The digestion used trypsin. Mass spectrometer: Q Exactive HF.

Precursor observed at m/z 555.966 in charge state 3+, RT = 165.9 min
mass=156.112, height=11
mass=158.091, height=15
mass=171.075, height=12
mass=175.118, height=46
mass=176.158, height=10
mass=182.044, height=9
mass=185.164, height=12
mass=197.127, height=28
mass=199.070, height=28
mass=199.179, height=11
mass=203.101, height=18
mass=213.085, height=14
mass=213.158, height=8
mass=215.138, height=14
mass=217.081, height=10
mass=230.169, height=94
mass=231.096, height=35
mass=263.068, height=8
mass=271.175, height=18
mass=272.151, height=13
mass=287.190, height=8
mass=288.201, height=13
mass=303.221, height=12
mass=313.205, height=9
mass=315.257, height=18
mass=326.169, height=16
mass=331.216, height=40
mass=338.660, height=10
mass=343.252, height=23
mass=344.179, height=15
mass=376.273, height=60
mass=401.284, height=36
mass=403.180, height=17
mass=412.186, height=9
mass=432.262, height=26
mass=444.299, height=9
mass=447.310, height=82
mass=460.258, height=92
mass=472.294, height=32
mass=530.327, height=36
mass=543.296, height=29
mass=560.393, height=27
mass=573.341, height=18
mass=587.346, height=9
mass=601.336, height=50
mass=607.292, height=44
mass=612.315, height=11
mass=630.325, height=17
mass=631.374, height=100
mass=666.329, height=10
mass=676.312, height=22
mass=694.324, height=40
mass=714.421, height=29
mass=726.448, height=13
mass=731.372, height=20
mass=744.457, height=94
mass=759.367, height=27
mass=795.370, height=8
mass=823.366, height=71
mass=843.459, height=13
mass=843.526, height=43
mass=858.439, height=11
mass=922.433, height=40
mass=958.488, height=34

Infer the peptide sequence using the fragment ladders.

The uncharged mass of the precursor at m/z 555.966 (3+) is 1664.876 Da.

y-ion ladder, read starting at the C-terminus, from H2O plus a proton (19.018):
y1 175.118: +156.100 = R
y2 288.201: +113.083 = L/I
y3 401.284: +113.083 = L/I
y4 530.327: +129.043 = E
y5 631.374: +101.047 = T
y6 744.457: +113.083 = L/I
y7 843.526: +99.069 = V
Delta mass, final y ion to intact peptide (MH+): 822.36 = an unread stretch

b-ion ladder, read starting at the N-terminus, from a single proton (1.007):
b1 331.216: +330.209 = T with the terminal +229.16
b2 460.258: +129.042 = E
b3 607.292: +147.034 = M(+15.99)
b4 694.324: +87.032 = S
b5 823.366: +129.042 = E
b6 922.433: +99.067 = V

The peptide matched here is [TMT6plex]-TEM[Oxidation]SEVLTEILR; its mass is calculated as 1664.886 Da. These steps cannot tell L from I.

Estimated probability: 0.99
Labelled peaks:
- 158.09: y1-NH3
- 175.12: y1
- 185.16: internal VL-CO
- 197.13: internal LT-H2O
- 199.07: internal SE-H2O
- 203.10: internal TE-CO
- 213.09: internal TE-H2O
- 213.16: internal VL
- 215.14: internal LT
- 217.08: internal SE
- 230.17: cleaved tag
- 231.10: internal TE
- 271.18: y2-NH3
- 288.20: y2
- 303.22: a1
- 326.17: internal LTE-H2O
- 331.22: b1
- 344.18: internal LTE
- 401.28: y3
- 432.26: a2
- 460.26: b2
- 530.33: y4
- 543.30: b3-CH4SO
- 607.29: b3
- 630.33: b4-CH4SO
- 631.37: y5
- 666.33: a4
- 676.31: b4-H2O
- 694.32: b4
- 726.45: y6-H2O
- 744.46: y6
- 759.37: b5-CH4SO
- 795.37: a5
- 823.37: b5
- 843.53: y7
- 858.44: b6-CH4SO
- 922.43: b6